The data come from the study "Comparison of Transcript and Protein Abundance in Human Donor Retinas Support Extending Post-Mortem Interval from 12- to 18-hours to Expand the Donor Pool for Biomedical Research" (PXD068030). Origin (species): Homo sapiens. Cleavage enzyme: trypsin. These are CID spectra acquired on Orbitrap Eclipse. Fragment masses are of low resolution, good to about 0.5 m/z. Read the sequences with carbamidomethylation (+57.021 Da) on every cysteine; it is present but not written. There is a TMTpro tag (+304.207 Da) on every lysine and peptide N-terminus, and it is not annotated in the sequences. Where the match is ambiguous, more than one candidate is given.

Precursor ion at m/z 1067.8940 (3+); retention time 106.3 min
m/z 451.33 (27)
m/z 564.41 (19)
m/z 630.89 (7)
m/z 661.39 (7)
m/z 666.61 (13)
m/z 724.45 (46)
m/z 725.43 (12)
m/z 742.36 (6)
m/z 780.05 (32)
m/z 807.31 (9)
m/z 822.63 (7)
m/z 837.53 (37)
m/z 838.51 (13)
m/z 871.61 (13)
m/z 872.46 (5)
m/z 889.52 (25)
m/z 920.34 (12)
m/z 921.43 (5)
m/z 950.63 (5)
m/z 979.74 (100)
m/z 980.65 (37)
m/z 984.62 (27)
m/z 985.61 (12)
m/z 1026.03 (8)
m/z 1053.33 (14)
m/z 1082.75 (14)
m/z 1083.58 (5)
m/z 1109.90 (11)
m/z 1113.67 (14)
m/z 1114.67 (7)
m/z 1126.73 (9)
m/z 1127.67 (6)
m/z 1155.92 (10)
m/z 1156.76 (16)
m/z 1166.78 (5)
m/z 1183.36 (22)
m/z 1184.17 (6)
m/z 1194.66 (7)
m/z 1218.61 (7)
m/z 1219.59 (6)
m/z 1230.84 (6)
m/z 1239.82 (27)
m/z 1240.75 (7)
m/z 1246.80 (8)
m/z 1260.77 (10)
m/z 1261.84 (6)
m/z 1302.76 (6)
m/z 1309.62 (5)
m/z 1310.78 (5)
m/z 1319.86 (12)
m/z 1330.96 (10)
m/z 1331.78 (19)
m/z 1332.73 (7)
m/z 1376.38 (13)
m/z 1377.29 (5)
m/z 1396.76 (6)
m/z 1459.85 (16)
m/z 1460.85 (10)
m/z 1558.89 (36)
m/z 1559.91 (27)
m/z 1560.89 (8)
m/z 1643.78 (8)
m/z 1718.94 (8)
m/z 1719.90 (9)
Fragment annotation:
y1 +K: 451.33
y2 +L: 564.41
y3 +C: 724.45
y4 +L: 837.53
y5 +I: 950.63
y7 +ED: 1194.66
y8 +D: 1309.62
y9 +S: 1396.76
y10^2 +S: 742.36
y11 +C: 1643.78
y11^2: 822.63
y16^2: 1109.90
b3 +IQD: 661.39
b5 +PL: 871.61
b6 +I: 984.62
b7 +E: 1113.67
b8 +F: 1260.77
b8^2: 630.89
b9 +A: 1331.78
b9^2: 666.61
b10 +Q: 1459.85
b11 +V: 1558.89
b11^2: 780.05
b12 +C: 1718.94
b17^2: 1126.73
b18^2 +I: 1183.36
b19^2 +L: 1239.82
b21^2 +CL: 1376.38
b19-18^2: 1230.84
b20-18^2: 1310.78
b20^2 or y20-18^2: 1319.86
y3 M+1: 725.43
y4 M+1: 838.51
b5 M+1: 872.46
b6 M+1: 985.61
b7 M+1: 1114.67
b8 M+1: 1261.84
b9 M+1: 1332.73
b10 M+1: 1460.85
b11 M+1: 1559.91
b12 M+1: 1719.90
Potential peptides: {"IQDPLIEFAQVCSSDEDILCLK": "confident, 99%"}
Modifications: only the fixed ones
Formula: C128[13C]14H231N29[15N]4O45S2
Mass error: +0.2 ppm
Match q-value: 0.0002
From protein: Transcription elongation factor SPT6 (SUPT6H, Q7KZ85)
Protein positions: 920-941
Taxon: Homo sapiens
Observed mass: 3200.660 Da